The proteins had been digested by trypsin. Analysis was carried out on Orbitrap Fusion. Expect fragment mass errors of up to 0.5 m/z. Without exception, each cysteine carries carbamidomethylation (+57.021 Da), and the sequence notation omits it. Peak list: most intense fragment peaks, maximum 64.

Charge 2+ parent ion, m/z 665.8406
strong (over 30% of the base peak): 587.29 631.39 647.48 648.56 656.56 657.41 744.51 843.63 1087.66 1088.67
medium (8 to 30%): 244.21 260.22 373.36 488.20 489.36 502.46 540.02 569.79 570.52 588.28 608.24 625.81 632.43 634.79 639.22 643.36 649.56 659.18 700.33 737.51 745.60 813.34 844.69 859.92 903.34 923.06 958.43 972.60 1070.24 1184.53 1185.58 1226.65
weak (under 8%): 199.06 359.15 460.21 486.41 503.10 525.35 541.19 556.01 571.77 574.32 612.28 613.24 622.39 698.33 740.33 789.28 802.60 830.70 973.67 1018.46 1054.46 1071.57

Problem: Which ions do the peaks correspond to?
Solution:
y2+ 260.22
y3+ 373.36
y4+ 502.46
y5+ 631.39
y6+ 744.51
y7+ 843.63
y8+ 972.60
y9+ 1087.66
b2+ 244.21
b3+ 359.15
b4+ 488.20
b5+ 587.29
b6+ 700.33
b8+ 958.43
b9+ 1071.57
b10+ 1184.53
b9-NH3+ 1054.46
a4+ 460.21
precursor-H2O++ 656.56
b5+ 13C 588.28
y5+ 13C 632.43
y6+ 13C 745.60
y7+ 13C 844.69
y8+ 13C 973.67
y9+ 13C 1088.67
b10+ 13C 1185.58

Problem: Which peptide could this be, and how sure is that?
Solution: NEDEVLEEILK
Chance of being right: 99%
Close rivals: nothing close